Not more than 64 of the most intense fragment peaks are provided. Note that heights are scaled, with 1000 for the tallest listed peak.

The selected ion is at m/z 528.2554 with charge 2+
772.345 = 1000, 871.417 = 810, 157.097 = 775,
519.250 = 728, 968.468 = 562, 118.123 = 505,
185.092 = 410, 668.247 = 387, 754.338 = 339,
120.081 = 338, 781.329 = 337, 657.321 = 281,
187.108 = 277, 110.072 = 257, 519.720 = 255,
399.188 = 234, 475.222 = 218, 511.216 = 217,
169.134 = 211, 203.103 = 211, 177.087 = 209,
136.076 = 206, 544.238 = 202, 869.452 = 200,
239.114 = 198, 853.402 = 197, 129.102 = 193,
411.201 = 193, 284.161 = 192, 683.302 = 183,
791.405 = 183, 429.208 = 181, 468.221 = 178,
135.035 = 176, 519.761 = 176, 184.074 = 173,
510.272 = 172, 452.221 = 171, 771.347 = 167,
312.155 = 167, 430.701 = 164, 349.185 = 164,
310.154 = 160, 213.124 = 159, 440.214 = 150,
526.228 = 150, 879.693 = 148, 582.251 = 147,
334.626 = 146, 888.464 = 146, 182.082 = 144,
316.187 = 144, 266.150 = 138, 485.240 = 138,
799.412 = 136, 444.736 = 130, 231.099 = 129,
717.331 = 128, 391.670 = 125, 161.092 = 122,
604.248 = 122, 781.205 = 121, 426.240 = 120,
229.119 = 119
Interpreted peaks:
imm. H: 110.07
a2: 157.10
b2: 185.09
internal-DI: 229.12
internal-TH: 239.11
b3-H2O: 266.15
b3: 284.16
y3-H2O: 310.15
internal-PVD: 312.16
b4: 399.19
y4-H2O: 411.20
y4: 429.21
p-H2O(2+): 519.25
y5-H2O: 526.23
y5: 544.24
y6: 657.32
y7-H2O: 754.34
y7: 772.35
y8-H2O: 853.40
y8: 871.42
y9: 968.47
Ranking:
1. SPVDIDTHTA, probability 99%
Mods: none | Theoretical neutral mass: 1054.4931 Da | Precursor error: +3.0 ppm | Explained intensity: 47% | Backbone bonds with an ion: 6 of 9 | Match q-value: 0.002 | Observed mass: 1054.496 Da | Residues the ladder does not order: T7-A10

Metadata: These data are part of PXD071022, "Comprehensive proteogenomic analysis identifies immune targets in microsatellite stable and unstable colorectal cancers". Species of origin: Homo sapiens. Recorded for this sample: material: primary tumor tissue (large intestine); clinical group: mucinous adenocarcinoma; extract: HLA class I peptides (W6/32 immunoprecipitation). Protease: none. Data acquired on Orbitrap Ascend.